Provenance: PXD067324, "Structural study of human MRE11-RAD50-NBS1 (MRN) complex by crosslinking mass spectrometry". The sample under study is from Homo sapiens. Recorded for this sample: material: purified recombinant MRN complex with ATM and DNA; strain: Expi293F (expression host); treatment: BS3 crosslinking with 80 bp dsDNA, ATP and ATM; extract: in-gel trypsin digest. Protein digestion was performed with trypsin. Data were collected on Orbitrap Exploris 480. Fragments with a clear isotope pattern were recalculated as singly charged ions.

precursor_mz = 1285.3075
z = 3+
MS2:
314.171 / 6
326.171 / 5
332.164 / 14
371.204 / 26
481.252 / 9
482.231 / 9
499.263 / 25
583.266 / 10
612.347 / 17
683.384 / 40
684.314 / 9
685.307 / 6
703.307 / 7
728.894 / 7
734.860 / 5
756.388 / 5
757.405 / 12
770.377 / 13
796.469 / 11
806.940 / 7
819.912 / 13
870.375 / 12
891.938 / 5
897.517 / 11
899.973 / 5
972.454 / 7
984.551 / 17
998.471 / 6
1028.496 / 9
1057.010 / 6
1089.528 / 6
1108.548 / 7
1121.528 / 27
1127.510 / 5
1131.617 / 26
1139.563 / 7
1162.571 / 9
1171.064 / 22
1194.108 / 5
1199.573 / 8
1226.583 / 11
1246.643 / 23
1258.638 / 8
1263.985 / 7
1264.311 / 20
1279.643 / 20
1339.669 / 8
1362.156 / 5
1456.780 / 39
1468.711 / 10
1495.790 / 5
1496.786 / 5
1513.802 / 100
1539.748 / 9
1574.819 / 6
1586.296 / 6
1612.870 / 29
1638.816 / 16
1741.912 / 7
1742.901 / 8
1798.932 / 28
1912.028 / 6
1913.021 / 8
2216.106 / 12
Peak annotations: y(14) at 1513.802, y(6) at 683.384, y(13) at 1456.780, y(15) at 1612.870, y(17) at 1798.932, b(21)^2+ at 1121.528, y(10) at 1131.617, y(3) at 371.204, y(4) at 499.263, y(11) at 1246.643, b(22)^2+ at 1171.064, precursor-CH4SO^3+ M+1 at 1264.311, precursor-NH3^3+ at 1279.643, y(5) at 612.347, y(9) at 984.551, b(15) at 1638.816, b(3) at 332.164, b(14)^2+ at 770.377, b(15)^2+ at 819.912, y(14)^2+ at 757.405, y(21) at 2216.106, b(8) at 870.375, b(11) at 1226.583, y(7) at 796.469, y(8) at 897.517, b(13) at 1468.711, b(5) at 583.266, y(4)-H2O at 481.252, b(14) at 1539.748, b(6) at 684.314, y(4)-NH3 at 482.231, b(19)^2+ at 1028.496, b(23)^2+ at 1199.573, y(18) M+1 at 1913.021, b(12) at 1339.669, y(21)^2+ at 1108.548, precursor-CH4SO^3+ at 1263.985, y(13)^2+ at 728.894, y(16) at 1741.912, y(15)^2+ at 806.940, b(15)-CH4SO at 1574.819, y(18) at 1912.028, b(9) at 998.471, b(20)^2+ at 1057.010, int. LEA at 314.171, y(14)-NH3 at 1496.786, b(17)^2+ at 891.938, b(13)^2+ at 734.860, y(14)-H2O at 1495.790, b(26)^2+ at 1362.156, int. PID at 326.171, b(10) at 1127.510, y(17)^2+ at 899.973
Possible identities:
1. M[Oxidation]AINHTGEKEVLEAVGSC[Carbamidomethyl]LGEVGPIDFSTIAIQHSK: 99%
PTMs: oxidation on M1 and carbamidomethylation on C18
Calculated mass: 3852.9026 Da
Explained intensity: 91%
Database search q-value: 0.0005
Protein's organism: Homo sapiens
Measured neutral mass: 3852.901 Da